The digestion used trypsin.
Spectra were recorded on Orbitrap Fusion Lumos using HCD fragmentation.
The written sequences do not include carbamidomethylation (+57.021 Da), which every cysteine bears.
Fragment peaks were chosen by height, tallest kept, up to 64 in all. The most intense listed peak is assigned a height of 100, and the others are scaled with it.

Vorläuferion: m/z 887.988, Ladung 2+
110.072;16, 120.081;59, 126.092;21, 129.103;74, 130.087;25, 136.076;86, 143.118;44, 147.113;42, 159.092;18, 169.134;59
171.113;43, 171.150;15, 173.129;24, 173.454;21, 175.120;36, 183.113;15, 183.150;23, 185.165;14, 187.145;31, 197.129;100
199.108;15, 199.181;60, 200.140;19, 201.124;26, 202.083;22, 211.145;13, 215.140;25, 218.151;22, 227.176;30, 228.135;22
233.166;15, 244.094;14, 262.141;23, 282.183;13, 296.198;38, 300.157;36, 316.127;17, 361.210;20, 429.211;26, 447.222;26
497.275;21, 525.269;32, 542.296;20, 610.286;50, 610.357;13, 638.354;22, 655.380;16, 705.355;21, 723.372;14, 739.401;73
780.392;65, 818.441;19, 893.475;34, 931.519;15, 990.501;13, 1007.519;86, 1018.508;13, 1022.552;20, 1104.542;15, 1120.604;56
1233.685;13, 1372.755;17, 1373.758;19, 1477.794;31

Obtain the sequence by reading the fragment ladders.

Precursor neutral mass is 1773.961 Da (m/z 887.988, charge state 2+).

In the y series, reading runs from the C-terminus and begins at water plus a proton (19.018):
y1 147.113: +128.095 = K
y2 218.151: +71.038 = A
y4 447.222: +229.071 = a gap that could be D + N
y5 610.286: +163.064 = Y
y6 723.372: +113.086 = L/I
y7 780.392: +57.020 = G
y8 893.475: +113.083 = L/I
y9 1007.519: +114.044 = N
y10 1120.604: +113.085 = L/I
y11 1233.685: +113.081 = L/I
Subtracting the last y ion from MH+: 541.28 = a stretch of undetermined residues

b ladder as read from the N-terminus, with a proton (1.007) as the base:
b2 227.176: +226.169 = possibly L/I + L/I
b ion 542.296: +315.120 = a gap that could be E + W
b ion 655.380: +113.084 = L/I

From these steps alone: [gap 226.169][gap 315.120]LLNLGLY[gap 229.071]AK. L = Leu or Ile.

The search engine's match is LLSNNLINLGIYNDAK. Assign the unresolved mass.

Gap 226.169 -> LL (226.168)
Gap 315.120 -> SNN (315.118)
Gap 229.071 -> ND (229.070)
Total: 1773.962 Da calculated, 1773.961 Da from the precursor.

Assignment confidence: almost certain, 99%
Ion assignments: 147.113 [y1], 218.151 [y2], 447.222 [y4], 610.286 [y5], 723.372 [y6], 780.392 [y7], 893.475 [y8], 1007.519 [y9], 1120.604 [y10], 1233.685 [y11], 227.176 [b2], 542.296 [b5], 655.380 [b6], 129.103 [y1-H2O], 130.087 [y1-NH3], 200.140 [y2-H2O], 201.124 [y2-NH3], 429.211 [y4-H2O], 705.355 [y6-H2O], 990.501 [y9-NH3], 296.198 [b3-H2O], 525.269 [b5-NH3], 638.354 [b6-NH3], 199.181 [a2], 143.118 [LG-CO internal], 171.113 [LG internal], 202.083 [SN internal], 228.135 [NL internal], 316.127 [SNN internal], 136.076 [Imm-Y]